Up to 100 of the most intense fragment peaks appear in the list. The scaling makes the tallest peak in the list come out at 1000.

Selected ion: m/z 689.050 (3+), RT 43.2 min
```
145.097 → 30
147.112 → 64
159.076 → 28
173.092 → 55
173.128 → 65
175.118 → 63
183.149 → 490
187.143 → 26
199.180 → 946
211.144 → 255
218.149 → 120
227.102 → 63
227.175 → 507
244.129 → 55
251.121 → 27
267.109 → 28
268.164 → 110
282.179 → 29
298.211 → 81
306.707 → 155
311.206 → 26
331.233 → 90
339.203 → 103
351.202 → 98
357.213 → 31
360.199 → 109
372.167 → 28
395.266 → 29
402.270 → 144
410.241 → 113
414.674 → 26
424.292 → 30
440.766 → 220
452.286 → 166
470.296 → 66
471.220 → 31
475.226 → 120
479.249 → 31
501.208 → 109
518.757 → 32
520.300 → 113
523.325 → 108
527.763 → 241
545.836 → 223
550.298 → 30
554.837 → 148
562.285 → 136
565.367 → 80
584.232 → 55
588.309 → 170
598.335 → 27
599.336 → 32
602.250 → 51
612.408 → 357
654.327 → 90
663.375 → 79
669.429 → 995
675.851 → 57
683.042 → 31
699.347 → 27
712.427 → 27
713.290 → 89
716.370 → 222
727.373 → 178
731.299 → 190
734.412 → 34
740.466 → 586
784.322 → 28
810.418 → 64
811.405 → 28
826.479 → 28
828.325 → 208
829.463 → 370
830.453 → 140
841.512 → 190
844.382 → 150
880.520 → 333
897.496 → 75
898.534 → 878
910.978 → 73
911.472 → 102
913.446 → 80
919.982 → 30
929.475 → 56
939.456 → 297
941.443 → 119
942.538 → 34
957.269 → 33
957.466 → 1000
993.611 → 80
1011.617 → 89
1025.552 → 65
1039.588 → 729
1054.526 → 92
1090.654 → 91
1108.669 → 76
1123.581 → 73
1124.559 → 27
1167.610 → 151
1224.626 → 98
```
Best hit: LIFSHETEPLGTAGPLALAK [confident, 99%]
Chemical formula: C95H153N23O28; Monoisotopic mass: 2064.1255 Da; Intensity explained: 68%; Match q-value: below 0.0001; Source protein: mannose-1-phosphate guanylyltransferase (NEZAVI_LOCUS1851, A0A9P0GWR7); Residues: 85-104; Order not shown by the fragments: F3-H5, T7-E8, P15-L16
Ion assignments: int(TA-CO) (145.097) | y1 (147.112) | int(GT) (159.076) | int(TA) (173.092) | int(PL-CO) (183.149) | a2 (199.180) | int(PL) (211.144) | y2 (218.149) | int(EP) (227.102) | b2 (227.175) | int(HE) (267.109) | int(PLG) (268.164) | int(PLA) (282.179) | int(LAL) (298.211) | y6^2 (306.707) | y3 (331.233) | int(AGPL) (339.203) | int(FSH) (372.167) | int(PLAL) (395.266) | y4 (402.270) | y10-H2O^2 (440.766) | int(FSHE) (501.208) | b9-H2O^2 (518.757) | b9^2 (527.763) | y12-H2O^2 (545.836) | y12^2 (554.837) | b5 (598.335) | y6 (612.408) | y7 (669.429) | precursor-H2O^3 (683.042) | b6 (727.373) | y15^2 (734.412) | y8 (740.466) | b7-H2O (810.418) | y9 (841.512) | y10-H2O (880.520) | y10 (898.534) | y18-H2O^2 (910.978) | y18-NH3^2 (911.472) | y18^2 (919.982) | a8 (929.475) | b8-H2O (939.456) | b8 (957.466) | y11-H2O (993.611) | y11 (1011.617) | b9 (1054.526) | y12-H2O (1090.654) | y12 (1108.669) | b10 (1167.610) | b11 (1224.626)

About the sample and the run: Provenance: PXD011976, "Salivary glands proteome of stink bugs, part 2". Taxon: Nezara viridula. The sample: material: salivary glands; sex and stage: mature female; extract: soluble protein extract, trypsin digest. The peptides result from digestion with trypsin. Instrument used: Q Exactive Plus.